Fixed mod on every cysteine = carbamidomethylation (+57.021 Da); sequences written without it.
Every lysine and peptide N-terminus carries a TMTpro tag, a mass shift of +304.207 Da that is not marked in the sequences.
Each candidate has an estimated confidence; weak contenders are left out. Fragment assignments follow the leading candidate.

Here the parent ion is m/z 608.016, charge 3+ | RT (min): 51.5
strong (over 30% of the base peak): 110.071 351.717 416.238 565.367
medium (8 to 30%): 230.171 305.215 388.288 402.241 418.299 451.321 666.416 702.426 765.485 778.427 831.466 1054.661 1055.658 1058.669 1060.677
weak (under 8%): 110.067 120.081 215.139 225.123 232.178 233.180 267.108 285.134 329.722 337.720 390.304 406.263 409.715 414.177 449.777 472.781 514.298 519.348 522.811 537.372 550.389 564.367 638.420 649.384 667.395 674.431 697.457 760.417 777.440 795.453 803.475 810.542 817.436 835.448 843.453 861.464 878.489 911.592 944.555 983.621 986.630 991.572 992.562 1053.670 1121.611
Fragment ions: 110.071 = H immonium; 565.367 = b2; 351.717 = b3^2; 416.238 = b4^2; 418.299 = b1; 451.321 = y1; 702.426 = b3; 305.215 = tag ion; 778.427 = y4-17; 831.466 = b4; 674.431 = a3; 390.304 = a1; 667.395 = y3; 514.298 = b6^2; 537.372 = a2; 120.081 = F immonium; 878.489 = y5; 472.781 = b5^2; 285.134 = internal FH; 267.108 = internal HE; 649.384 = y3-18; 414.177 = internal FHE; 861.464 = y5-17; 803.475 = a4; 777.440 = y4-18; 991.572 = y6; 795.453 = y4; 944.555 = b5
Proposed peptides: {"IFHELT[Dehydrated]QTDK": 0.90}
Elemental formula: C71[13C]14H134N16[15N]4O23 | Theoretical neutral mass: 1821.0282 Da | Matched intensity: 69% | Bonds covered: 8 of 9 | From protein: C-1-tetrahydrofolate synthase, cytoplasmic (MTHFD1, P11586) | Protein positions: 464-473 | Protein's organism: Homo sapiens | Observed mass: 1821.026 Da | Stretches of unproven order: T8-D9

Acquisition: In terms of species, the sample is from Homo sapiens. Conditions of this sample: material: cells. Digestion protease: trypsin. Fragmentation = HCD.